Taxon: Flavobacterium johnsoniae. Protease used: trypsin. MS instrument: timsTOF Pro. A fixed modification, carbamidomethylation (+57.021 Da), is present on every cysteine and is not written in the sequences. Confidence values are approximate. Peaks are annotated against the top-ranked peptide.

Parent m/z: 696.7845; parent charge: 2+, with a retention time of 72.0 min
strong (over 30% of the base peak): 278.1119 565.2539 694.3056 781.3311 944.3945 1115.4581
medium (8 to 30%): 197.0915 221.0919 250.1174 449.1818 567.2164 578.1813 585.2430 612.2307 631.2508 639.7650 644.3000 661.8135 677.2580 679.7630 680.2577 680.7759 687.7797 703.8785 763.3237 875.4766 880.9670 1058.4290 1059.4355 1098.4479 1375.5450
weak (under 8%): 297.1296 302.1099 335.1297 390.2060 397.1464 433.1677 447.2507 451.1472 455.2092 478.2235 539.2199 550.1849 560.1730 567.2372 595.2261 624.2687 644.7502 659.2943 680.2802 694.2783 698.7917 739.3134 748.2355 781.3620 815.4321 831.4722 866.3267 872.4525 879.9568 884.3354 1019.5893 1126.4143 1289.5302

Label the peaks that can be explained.
221.0919 YG internal
250.1174 a2
278.1119 b2
335.1297 b3
449.1818 b4
478.2235 y4
565.2539 y5
612.2307 b5
631.2508 y11-NH3^2+
639.7650 y11^2+
687.7797 prec-H2O^2+
694.3056 y6
763.3237 y7-H2O
781.3311 y7
944.3945 y8
1058.4290 y9
1098.4479 y10-NH3
1115.4581 y10

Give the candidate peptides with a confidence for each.
NYGNYSESDSTR
Estimated probability: 0.99

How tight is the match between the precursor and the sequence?
Taking 696.7868 as the calculated m/z, the error equals -3.2 ppm.

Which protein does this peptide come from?
Vitellogenin II (SAMN05444388_102518, A0A1M5JG88), residues 84 to 95.

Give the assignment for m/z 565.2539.
At m/z 565.2539: y5, corresponding to the last 5 residues (SDSTR), charge 1+.